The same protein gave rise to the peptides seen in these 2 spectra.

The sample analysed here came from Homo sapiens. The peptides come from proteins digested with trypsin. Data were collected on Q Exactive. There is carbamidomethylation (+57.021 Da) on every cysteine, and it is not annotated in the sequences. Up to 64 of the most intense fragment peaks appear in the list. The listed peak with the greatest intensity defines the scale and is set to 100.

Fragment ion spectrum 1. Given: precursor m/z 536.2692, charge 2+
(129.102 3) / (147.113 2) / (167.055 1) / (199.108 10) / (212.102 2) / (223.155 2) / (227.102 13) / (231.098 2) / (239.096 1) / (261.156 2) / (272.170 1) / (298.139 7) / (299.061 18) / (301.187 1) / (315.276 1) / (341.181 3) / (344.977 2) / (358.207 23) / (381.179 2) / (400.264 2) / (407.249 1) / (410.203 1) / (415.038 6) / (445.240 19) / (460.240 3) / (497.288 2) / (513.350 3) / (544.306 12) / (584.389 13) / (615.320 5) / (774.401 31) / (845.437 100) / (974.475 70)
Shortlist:
#1 PEATEVSPNK - high
Peaks accounted for:
(129.102 3) [y1-H2O] / (147.113 2) [y1] / (167.055 1) [unassigned] / (199.108 10) [a2] / (212.102 2) [int. PN] / (223.155 2) [unassigned] / (227.102 13) [b2] / (231.098 2) [int. TE] / (239.096 1) [unassigned] / (261.156 2) [y2] / (272.170 1) [unassigned] / (298.139 7) [b3] / (299.061 18) [unassigned] / (301.187 1) [unassigned] / (315.276 1) [unassigned] / (341.181 3) [y3-NH3] / (344.977 2) [unassigned] / (358.207 23) [y3] / (381.179 2) [b4-H2O] / (400.264 2) [unassigned] / (407.249 1) [unassigned] / (410.203 1) [unassigned] / (415.038 6) [unassigned] / (445.240 19) [y4] / (460.240 3) [unassigned] / (497.288 2) [unassigned] / (513.350 3) [unassigned] / (544.306 12) [y5] / (584.389 13) [unassigned] / (615.320 5) [unassigned] / (774.401 31) [y7] / (845.437 100) [y8] / (974.475 70) [y9]

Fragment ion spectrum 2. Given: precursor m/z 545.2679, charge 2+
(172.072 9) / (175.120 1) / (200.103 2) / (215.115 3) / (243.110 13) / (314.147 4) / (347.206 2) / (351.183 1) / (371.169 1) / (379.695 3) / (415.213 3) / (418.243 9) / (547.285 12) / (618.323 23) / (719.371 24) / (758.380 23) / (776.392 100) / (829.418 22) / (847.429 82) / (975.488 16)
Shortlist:
#1 [+43.0058]-AGAAGTAEATAR - fairly high
Peaks accounted for:
(172.072 9) [b2] / (175.120 1) [y1] / (200.103 2) [int. GAA] / (215.115 3) [a3] / (243.110 13) [b3] / (314.147 4) [b4] / (347.206 2) [y3] / (351.183 1) [y7-H2O++] / (371.169 1) [b5] / (379.695 3) [y8-H2O++] / (415.213 3) [y9-H2O++] / (418.243 9) [y4] / (547.285 12) [y5] / (618.323 23) [y6] / (719.371 24) [y7] / (758.380 23) [y8-H2O] / (776.392 100) [y8] / (829.418 22) [y9-H2O] / (847.429 82) [y9] / (975.488 16) [y11]

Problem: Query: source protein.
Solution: Basal cell adhesion molecule (BCAM, P50895).

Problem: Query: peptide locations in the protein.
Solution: AGAAGTAEATAR (129-140), PEATEVSPNK (147-156).

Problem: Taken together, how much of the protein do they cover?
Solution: Residues covered: 22; residues in the protein: 628; coverage: 4%.